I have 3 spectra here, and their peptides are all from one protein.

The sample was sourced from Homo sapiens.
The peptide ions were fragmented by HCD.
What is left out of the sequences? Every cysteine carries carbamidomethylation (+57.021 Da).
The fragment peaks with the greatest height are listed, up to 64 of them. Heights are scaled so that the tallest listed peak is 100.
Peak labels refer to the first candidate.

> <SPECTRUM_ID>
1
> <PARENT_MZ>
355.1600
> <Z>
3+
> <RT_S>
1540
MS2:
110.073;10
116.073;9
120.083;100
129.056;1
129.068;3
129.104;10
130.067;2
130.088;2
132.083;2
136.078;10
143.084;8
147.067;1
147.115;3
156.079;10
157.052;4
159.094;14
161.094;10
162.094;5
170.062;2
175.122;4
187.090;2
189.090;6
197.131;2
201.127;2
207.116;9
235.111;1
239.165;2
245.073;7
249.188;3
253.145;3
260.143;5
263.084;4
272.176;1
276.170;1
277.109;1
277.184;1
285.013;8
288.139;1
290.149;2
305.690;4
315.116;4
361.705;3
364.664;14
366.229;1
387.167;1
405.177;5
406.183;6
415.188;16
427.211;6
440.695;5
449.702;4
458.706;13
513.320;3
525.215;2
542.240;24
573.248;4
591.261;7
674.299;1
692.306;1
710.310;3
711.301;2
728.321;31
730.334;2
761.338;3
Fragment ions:
120.083  Imm-F
728.321  y5
542.240  y4
415.188  y6++
159.094  Imm-W
364.664  y5++
458.706  y7++
156.079  y1
161.094  ST-CO internal
110.073  Imm-H
207.116  a2
189.090  ST internal
427.211  y3
406.183  y6-H2O++
260.143  TW-CO internal
573.248  WDRD internal
449.702  y7-H2O++
710.310  y5-H2O
711.301  y5-NH3
525.215  y4-NH3
235.111  b2
387.167  DRD internal
288.139  TW internal
Proposed peptides:
  FSTWDRDH (99%)

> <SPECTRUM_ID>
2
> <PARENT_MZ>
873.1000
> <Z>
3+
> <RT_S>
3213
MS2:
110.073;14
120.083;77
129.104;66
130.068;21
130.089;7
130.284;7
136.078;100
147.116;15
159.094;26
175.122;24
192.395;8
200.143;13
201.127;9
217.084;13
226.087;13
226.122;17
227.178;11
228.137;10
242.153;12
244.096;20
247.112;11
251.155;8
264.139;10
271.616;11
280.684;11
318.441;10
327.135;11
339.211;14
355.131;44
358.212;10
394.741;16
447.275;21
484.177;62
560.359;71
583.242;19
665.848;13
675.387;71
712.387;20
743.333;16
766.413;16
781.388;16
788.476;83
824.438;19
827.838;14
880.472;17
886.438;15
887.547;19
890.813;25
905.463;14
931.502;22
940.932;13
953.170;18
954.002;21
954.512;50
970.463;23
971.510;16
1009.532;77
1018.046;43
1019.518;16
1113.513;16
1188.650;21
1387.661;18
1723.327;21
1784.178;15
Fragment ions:
788.476  y7
120.083  Imm-F
1009.532  y18-NH3++
675.387  y6
560.359  y5
484.177  b4
355.131  b3
1018.046  y18++
175.122  y1
954.002  y17++
447.275  y4
244.096  EN internal
583.242  b5
887.547  y8
880.472  y16++
394.741  y7++
766.413  y14++
200.143  VQ-CO internal
226.087  EN-H2O internal
280.684  y5++
327.135  a3
228.137  VQ internal
201.127  TV internal
Proposed peptides:
  (pyro)-QENEVQFLDKGDENTVIDLGSKR (99%)

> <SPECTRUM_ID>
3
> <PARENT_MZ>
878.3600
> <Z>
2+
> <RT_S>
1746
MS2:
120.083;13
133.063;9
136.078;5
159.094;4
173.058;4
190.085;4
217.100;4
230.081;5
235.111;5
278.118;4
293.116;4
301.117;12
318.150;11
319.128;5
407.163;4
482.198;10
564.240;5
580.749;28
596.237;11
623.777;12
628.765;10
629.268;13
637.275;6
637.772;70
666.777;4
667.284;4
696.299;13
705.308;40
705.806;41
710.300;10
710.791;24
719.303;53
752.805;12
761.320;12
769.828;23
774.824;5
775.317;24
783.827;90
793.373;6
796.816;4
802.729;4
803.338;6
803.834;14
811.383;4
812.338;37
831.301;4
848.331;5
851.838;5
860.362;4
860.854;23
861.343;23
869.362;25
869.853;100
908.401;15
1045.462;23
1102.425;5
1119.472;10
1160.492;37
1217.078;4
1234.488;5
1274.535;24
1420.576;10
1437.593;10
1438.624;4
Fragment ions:
869.853  prec-NH3++
783.827  b12++
637.772  b10++
719.303  b11++
1160.492  b9
812.338  b13++
580.749  b9++
869.362  prec-H2O++
775.317  b12-NH3++
710.791  y11++
1274.535  b10
1045.462  b8
908.401  b7
629.268  b10-H2O++ isotope
120.083  Imm-F
752.805  y12-NH3++
761.320  y12++
301.117  y3-H2O
596.237  y5
318.150  b3-H2O
628.765  b10-H2O++
482.198  y4
1437.593  b11
710.300  b11-H2O++
1420.576  y11
133.063  y1
637.275  b5
803.338  b13-H2O++
793.373  b6
230.081  DN internal
319.128  y3
136.078  Imm-Y
1234.488  y10
235.111  b2
774.824  b12-H2O++
848.331  y7
1102.425  y9-NH3
190.085  y2
293.116  YE internal
217.100  b2-H2O
831.301  y7-NH3
407.163  NYE internal
278.118  NY internal
173.058  y2-NH3
159.094  Imm-W
Proposed peptides:
  FSTWDRDHDNYEGN (99%)

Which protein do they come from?
Fibrinogen-like protein 1 (FGL1, Q08830).

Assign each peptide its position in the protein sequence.
QENEVQFLDKGDENTVIDLGSKR (56-78), FSTWDRDH (234-241), FSTWDRDHDNYEGN (234-247).

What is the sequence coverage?
12%, that is 37 of 312 residues.